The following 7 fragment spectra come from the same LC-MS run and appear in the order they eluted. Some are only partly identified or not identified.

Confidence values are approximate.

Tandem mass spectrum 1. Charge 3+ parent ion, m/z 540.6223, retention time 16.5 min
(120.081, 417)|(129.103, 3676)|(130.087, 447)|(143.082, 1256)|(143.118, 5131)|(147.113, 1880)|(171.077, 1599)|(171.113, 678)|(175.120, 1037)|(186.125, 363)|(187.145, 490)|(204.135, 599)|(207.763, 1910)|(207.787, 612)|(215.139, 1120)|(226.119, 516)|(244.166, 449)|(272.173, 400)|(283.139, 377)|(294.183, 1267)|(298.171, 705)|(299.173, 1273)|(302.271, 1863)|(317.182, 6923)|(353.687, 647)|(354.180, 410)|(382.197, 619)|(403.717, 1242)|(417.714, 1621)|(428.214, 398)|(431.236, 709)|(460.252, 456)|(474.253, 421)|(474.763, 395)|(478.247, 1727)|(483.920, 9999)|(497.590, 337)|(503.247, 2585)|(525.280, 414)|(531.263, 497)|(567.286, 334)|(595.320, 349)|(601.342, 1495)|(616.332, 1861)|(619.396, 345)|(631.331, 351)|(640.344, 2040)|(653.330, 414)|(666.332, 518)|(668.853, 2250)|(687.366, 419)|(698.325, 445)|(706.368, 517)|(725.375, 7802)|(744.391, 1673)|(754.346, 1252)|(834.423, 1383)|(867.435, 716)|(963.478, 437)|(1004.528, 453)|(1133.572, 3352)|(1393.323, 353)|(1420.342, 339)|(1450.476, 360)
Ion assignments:
| m/z | ion |
|---|---|
| 147.11 | y_1 |
| 204.14 | y_2 |
| 317.18 | y_3 |
| 503.25 | y_5 |
| 616.33 | y_6 |
| 687.37 | y_7 |
| 744.39 | y_8 |
| 640.34 | y_13^2 |
| 668.85 | y_14^2 |
| 725.38 | y_15^2 |
| 483.92 | y_15^3 |
| 171.11 | b_2 |
| 1004.53 | b_11 |
| 129.10 | y_1-H2O |
| 130.09 | y_1-NH3 |
| 186.13 | y_2-H2O |
| 299.17 | y_3-H2O |
| 428.21 | y_4-H2O |
| 631.33 | y_13-H2O^2 |
| 143.12 | a_2 |
| 143.08 | internal P[+15.9949]G-CO |
| 171.08 | internal P[+15.9949]G |
| 226.12 | internal PQ |
| 283.14 | internal GPQ |
| 354.18 | internal PQGA |
Putative peptide: GLP[+15.9949]GPRGPQGALGEP[+15.9949]GK
Reliability: more likely than not

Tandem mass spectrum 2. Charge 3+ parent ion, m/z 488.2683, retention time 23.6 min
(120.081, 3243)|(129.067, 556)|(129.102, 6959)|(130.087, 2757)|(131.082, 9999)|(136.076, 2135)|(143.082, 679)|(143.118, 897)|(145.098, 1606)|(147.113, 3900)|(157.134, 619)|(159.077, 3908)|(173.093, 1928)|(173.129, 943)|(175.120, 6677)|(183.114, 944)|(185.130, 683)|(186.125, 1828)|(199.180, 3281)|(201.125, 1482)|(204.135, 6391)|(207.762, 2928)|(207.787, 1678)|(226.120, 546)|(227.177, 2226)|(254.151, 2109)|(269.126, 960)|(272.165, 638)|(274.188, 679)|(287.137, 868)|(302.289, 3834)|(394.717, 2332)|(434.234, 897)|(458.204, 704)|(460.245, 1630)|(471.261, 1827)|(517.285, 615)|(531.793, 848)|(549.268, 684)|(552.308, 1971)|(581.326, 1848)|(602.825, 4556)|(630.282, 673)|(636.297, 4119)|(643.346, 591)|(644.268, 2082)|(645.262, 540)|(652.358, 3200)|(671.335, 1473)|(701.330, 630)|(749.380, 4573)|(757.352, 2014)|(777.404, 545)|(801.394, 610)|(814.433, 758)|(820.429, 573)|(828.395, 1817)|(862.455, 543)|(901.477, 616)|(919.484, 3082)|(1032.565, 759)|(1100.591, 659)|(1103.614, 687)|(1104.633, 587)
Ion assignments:
| m/z | ion |
|---|---|
| 147.11 | y_1 |
| 145.10 | y_3^2 |
| 602.83 | y_11^2 |
| 652.36 | y_12^2 |
| 159.08 | b_2 |
| 643.35 | b_6 |
| 129.10 | y_1-H2O |
| 130.09 | y_1-NH3 |
| 201.13 | y_2-NH3 |
| 131.08 | a_2 |
Putative peptide: ASVRTQWTTAAAAK selected as M+1
Reliability: about even

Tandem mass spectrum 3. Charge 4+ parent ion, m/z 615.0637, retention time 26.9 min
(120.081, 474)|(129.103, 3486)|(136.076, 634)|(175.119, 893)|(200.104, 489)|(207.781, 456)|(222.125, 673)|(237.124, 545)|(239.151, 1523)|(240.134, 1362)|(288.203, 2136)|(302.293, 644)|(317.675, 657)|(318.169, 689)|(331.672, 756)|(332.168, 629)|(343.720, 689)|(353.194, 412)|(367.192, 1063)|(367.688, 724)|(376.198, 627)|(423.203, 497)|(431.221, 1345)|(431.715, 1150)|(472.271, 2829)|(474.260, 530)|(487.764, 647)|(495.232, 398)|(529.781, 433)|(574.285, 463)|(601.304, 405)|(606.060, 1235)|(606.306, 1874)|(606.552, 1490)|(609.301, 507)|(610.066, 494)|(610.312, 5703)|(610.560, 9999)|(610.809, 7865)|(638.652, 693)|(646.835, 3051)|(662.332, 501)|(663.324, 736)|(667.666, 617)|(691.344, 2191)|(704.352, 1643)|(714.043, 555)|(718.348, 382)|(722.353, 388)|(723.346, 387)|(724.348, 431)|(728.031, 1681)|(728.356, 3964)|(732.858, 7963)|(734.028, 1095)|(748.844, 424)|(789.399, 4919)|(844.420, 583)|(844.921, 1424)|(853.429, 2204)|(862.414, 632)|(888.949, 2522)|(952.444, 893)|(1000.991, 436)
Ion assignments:
| m/z | ion |
|---|---|
| 175.12 | y_1 |
| 288.20 | y_2 |
| 343.72 | y_5^2 |
| 472.27 | y_7^2 |
| 529.78 | y_8^2 |
| 646.84 | y_10^2 |
| 704.35 | y_11^2 |
| 732.86 | y_12^2 |
| 789.40 | y_13^2 |
| 853.43 | y_14^2 |
| 888.95 | y_15^2 |
| 638.65 | y_16^3 |
| 1000.99 | y_17^2 |
| 667.67 | y_17^3 |
| 691.34 | y_18^3 |
| 734.03 | y_19^3 |
| 376.20 | b_7^2 |
| 724.35 | y_12-NH3^2 |
| 844.42 | y_14-H2O^2 |
| 844.92 | y_14-NH3^2 |
| 239.15 | b_2-H2O |
| 240.13 | b_2-NH3 |
| 120.08 | b_2-H2O^2 |
| 662.33 | b_6-H2O |
| 663.32 | b_6-NH3 |
| 331.67 | b_6-H2O^2 |
| 332.17 | b_6-NH3^2 |
| 367.19 | b_7-H2O^2 |
| 862.41 | b_8-NH3 |
| 431.22 | b_8-H2O^2 |
| 431.72 | b_8-NH3^2 |
| 487.76 | b_9-H2O^2 |
| 574.29 | b_11-NH3^2 |
| 609.30 | b_12-H2O^2 |
| 748.84 | b_14-NH3^2 |
| 610.31 | prec-H2O^4 |
| 610.56 | prec-NH3^4 |
| 200.10 | internal QA |
| 136.08 | imm Y |
| 610.81 | prec-NH3^4 isotope |
Putative peptide: QKQASHAQLGDAYDQEIRELR selected as M+1
Reliability: almost certain
Protein: Neurofilament medium polypeptide (NEFM, P07197)

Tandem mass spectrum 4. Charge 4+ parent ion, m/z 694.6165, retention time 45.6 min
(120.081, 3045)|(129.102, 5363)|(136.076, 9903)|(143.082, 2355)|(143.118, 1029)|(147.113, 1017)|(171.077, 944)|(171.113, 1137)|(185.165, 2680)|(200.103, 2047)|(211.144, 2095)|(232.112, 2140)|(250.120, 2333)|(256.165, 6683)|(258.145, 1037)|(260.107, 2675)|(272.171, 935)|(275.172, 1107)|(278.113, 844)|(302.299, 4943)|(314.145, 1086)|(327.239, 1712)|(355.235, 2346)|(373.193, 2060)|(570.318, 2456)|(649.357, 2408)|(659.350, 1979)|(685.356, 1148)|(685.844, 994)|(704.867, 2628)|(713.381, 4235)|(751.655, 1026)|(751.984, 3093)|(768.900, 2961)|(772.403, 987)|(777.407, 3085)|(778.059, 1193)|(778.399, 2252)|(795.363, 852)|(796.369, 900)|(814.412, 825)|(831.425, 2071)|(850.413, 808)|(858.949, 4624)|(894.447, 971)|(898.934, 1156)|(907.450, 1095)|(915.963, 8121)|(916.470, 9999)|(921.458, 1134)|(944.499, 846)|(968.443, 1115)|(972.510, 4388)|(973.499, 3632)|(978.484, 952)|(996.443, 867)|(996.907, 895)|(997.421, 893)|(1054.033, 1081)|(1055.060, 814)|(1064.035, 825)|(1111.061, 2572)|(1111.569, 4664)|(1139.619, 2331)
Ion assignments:
| m/z | ion |
|---|---|
| 147.11 | y_1 |
| 275.17 | y_2 |
| 1139.62 | y_9 |
| 570.32 | y_9^2 |
| 649.36 | y_11^2 |
| 713.38 | y_12^2 |
| 777.41 | y_13^2 |
| 858.95 | y_14^2 |
| 915.96 | y_15^2 |
| 972.51 | y_16^2 |
| 1054.03 | y_17^2 |
| 1111.06 | y_18^2 |
| 143.08 | b_2 |
| 256.17 | b_3 |
| 355.24 | b_4 |
| 831.43 | b_8 |
| 129.10 | y_1-H2O |
| 258.15 | y_2-NH3 |
| 704.87 | y_12-NH3^2 |
| 768.90 | y_13-NH3^2 |
| 907.45 | y_15-NH3^2 |
| 814.41 | b_8-NH3 |
| 327.24 | a_4 |
| 143.12 | internal VA-CO |
| 171.11 | internal VA |
| 200.10 | internal AQ |
| 250.12 | internal NY-CO |
| 278.11 | internal NY |
| 314.15 | internal AQN |
| 120.08 | imm F |
| 136.08 | imm Y |
| 916.47 | y_15^2 isotope |
| 1111.57 | y_18^2 isotope |
Putative peptide: AALVAQNYINYQQGTPHRVFEVQK selected as M+1
Reliability: almost certain
Protein: Latexin (LXN, Q9BS40)

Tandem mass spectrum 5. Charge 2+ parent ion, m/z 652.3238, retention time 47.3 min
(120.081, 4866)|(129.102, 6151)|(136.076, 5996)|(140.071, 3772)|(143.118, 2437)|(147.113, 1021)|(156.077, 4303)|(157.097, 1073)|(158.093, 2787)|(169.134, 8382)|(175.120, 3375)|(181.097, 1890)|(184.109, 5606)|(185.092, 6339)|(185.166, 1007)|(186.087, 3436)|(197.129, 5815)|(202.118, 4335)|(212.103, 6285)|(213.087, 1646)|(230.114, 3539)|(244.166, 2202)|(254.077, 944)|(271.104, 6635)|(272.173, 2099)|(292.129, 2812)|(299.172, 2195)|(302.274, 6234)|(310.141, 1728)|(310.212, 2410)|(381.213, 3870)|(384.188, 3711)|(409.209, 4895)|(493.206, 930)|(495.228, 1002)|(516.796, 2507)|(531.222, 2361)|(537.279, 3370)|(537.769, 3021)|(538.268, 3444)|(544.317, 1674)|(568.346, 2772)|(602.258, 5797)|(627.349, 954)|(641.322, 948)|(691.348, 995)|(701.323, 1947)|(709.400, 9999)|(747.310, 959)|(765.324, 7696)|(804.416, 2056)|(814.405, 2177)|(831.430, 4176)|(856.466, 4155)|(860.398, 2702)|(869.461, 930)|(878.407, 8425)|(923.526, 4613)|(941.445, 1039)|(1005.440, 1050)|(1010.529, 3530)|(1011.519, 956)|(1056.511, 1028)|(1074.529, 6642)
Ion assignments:
| m/z | ion |
|---|---|
| 156.08 | y_1 |
| 271.10 | y_2 |
| 384.19 | y_3 |
| 531.22 | y_4 |
| 602.26 | y_5 |
| 765.32 | y_6 |
| 878.41 | y_7 |
| 1074.53 | y_9 |
| 537.77 | y_9^2 |
| 230.11 | b_2 |
| 701.32 | y_6-CH4SO |
| 747.31 | y_6-H2O |
| 814.41 | y_7-CH4SO |
| 860.40 | y_7-H2O |
| 1010.53 | y_9-CH4SO |
| 1056.51 | y_9-H2O |
| 212.10 | b_2-H2O |
| 213.09 | b_2-NH3 |
| 310.14 | b_3-NH3 |
| 409.21 | b_4-NH3 |
| 202.12 | a_2 |
| 299.17 | a_3 |
| 310.21 | internal PVL |
| 495.23 | internal LYAM[+15.9949] |
| 544.32 | internal PVLYA |
| 691.35 | internal PVLYAM[+15.9949] |
| 136.08 | imm Y |
| 538.27 | y_9^2 isotope |
Putative peptide: QTPVLYAM[+15.9949]LDH
Reliability: almost certain
Mass error: +4.0 ppm | Protein: Myelin protein P0 (MPZ, P25189) | Cleavage: one end was not made by the enzyme

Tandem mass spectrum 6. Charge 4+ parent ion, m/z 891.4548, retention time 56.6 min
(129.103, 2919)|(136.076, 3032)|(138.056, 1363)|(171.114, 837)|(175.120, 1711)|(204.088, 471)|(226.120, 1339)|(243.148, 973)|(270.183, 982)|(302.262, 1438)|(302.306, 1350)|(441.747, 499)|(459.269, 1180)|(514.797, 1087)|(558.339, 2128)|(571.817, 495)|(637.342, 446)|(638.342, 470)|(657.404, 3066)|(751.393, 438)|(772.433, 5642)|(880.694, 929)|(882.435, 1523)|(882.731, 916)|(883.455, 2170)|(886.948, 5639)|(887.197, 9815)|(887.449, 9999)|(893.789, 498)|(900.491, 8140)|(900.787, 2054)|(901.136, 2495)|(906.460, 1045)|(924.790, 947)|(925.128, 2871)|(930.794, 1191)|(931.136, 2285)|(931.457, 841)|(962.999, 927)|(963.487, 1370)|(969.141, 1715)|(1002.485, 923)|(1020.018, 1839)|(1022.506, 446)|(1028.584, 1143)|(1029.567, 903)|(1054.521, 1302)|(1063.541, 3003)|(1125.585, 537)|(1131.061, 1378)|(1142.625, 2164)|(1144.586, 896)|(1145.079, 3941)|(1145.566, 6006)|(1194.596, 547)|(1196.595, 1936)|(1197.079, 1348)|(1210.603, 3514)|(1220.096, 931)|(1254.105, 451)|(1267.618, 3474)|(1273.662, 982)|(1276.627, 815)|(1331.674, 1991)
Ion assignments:
| m/z | ion |
|---|---|
| 175.12 | y_1 |
| 459.27 | y_4 |
| 558.34 | y_5 |
| 657.40 | y_6 |
| 772.43 | y_7 |
| 900.49 | y_8 |
| 1028.58 | y_9 |
| 514.80 | y_9^2 |
| 1142.63 | y_10 |
| 571.82 | y_10^2 |
| 1273.66 | y_11 |
| 637.34 | y_11^2 |
| 900.79 | y_22^3 |
| 1022.51 | y_25^3 |
| 171.11 | b_2 |
| 270.18 | b_3 |
| 638.34 | b_11^2 |
| 751.39 | b_13^2 |
| 906.46 | b_15^2 |
| 963.00 | b_16^2 |
| 1020.02 | b_17^2 |
| 1063.54 | b_18^2 |
| 1145.08 | b_19^2 |
| 1210.60 | b_20^2 |
| 1267.62 | b_21^2 |
| 1331.67 | b_22^2 |
| 930.79 | b_23^3 |
| 969.14 | b_24^3 |
| 883.46 | y_8-NH3 |
| 441.75 | y_8-H2O^2 |
| 1125.59 | y_10-NH3 |
| 1054.52 | b_18-H2O^2 |
| 886.95 | prec-NH3^4 |
| 243.15 | internal NK |
| 136.08 | imm Y |
| 887.20 | prec-NH3^4 isotope |
| 887.45 | prec-NH3^4 2nd isotope |
| 931.14 | b_23^3 isotope |
Putative peptide: VAVVQYSDRTRPEFYLNSYMNKQDVVNAVR selected as M+1
Reliability: almost certain
Protein: Collagen alpha-3(VI) chain (COL6A3, P12111)

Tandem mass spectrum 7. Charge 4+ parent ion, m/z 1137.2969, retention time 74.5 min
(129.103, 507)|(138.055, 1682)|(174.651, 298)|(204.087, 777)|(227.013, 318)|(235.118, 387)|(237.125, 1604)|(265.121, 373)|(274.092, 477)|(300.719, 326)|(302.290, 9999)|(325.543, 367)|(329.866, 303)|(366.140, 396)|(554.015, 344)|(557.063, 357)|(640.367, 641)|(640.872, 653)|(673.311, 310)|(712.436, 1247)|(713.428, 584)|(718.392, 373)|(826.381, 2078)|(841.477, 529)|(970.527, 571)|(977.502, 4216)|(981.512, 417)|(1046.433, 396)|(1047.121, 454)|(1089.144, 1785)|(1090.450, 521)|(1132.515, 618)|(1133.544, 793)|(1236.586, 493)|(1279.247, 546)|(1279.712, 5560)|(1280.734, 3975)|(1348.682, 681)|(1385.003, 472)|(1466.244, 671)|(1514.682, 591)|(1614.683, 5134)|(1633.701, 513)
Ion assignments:
| m/z | ion |
|---|---|
| 712.44 | y_6 |
| 841.48 | y_7 |
| 970.53 | y_8 |
| 1279.71 | y_11 |
| 640.37 | y_11^2 |
| 1348.68 | y_22^2 |
| 977.50 | y_24^3 |
| 265.12 | b_2 |
| 1614.68 | b_14 |
| 1046.43 | b_26^3 |
| 1089.14 | b_27^3 |
| 129.10 | y_1-H2O |
| 237.13 | a_2 |
| 1132.52 | prec-NH3^4 |
| 235.12 | internal PH |
| 640.87 | y_11^2 isotope |
Putative peptide: TYETTLEKC[+57.0215]C[+57.0215]AAADPHEC[+57.0215]YAKVFDEFKPLVEEPQNLIK selected as M+2
Reliability: about even

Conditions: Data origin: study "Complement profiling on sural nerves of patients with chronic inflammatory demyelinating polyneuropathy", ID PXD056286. Sampled organism(s): Homo sapiens. Recorded for this sample: material: sural nerve. The digest was prepared with trypsin. Tandem mass spectra were obtained on Q Exactive HF by means of HCD fragmentation.